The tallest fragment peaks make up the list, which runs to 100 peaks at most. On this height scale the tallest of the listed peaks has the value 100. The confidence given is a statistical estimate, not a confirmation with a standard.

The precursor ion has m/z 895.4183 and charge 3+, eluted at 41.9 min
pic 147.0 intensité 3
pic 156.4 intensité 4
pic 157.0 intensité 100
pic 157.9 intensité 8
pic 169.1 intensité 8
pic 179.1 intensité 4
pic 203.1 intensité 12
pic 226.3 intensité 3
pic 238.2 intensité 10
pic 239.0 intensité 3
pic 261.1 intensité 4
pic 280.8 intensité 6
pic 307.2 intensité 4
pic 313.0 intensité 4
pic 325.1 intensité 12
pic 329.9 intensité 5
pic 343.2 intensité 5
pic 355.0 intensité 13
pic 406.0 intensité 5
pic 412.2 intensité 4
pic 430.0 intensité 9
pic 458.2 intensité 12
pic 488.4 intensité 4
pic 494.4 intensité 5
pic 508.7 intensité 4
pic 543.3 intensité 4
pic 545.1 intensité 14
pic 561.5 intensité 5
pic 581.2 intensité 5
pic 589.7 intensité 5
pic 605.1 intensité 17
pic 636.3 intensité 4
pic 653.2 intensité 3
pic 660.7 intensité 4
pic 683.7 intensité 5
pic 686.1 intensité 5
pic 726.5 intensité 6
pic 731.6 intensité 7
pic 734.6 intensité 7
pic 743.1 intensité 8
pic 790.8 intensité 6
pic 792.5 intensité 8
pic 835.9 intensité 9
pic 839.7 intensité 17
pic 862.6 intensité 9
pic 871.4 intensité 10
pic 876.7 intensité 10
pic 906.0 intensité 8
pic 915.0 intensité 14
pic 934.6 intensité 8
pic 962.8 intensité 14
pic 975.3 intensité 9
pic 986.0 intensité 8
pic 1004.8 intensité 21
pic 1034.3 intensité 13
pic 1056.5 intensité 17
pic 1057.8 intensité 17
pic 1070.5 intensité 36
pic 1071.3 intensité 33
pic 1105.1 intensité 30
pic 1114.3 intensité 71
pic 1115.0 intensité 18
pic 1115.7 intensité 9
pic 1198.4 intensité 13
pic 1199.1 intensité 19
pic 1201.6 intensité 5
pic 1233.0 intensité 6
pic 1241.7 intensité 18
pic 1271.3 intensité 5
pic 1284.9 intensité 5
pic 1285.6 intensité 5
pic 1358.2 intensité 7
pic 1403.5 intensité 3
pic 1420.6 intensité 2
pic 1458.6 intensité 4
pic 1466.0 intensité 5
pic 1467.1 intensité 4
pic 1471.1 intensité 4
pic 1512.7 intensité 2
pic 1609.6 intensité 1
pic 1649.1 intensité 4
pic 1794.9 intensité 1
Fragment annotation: 203.1 = y2 +SP, 458.2 = y5 +PAS, 545.1 = y6 +S, 1056.5 = y21²⁺, 876.7 = y27³⁺, 975.3 = b11, 792.5 = b16²⁺, 871.4 = b18²⁺ +AS, 915.0 = b19²⁺ +S, 1070.5 = b22²⁺ +PTI, 1114.3 = b23²⁺ +S, 1198.4 = b25²⁺ +PA, 1241.7 = b26²⁺ +S, 343.2 = y4-H2O, 862.6 = b18-H2O²⁺, 906.0 = b19-H2O²⁺, 1105.1 = b23-H2O²⁺, 1004.8 = b21-H2O²⁺ or y20-NH3²⁺
Best hit: GGGSRTGSLSDYSRSDASSPTISPASSP [0.90]
Elemental formula: C108H174N34O46
Matched intensity: 37%
Bonds covered: 10 of 27
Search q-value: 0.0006
From protein: Krueppel-like factor 13 (Klf13, Q9JJZ6)
Species: Mus musculus
Order not fixed by the main ion series: G2-G7, S8-D11, Y12-D16, A17-S18, P20-I22, P24-A25, S27-P28

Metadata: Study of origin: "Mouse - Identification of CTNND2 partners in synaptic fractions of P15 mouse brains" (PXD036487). Species: Mus musculus. Recorded for this sample: strain: Swiss; material: brain synaptic membrane fraction; time: postnatal day 15. Proteins were subjected to digestion with trypsin. The instrument in this experiment was Orbitrap Fusion; ions were fragmented by HCD. Fragment m/z values are accurate only to about 0.5.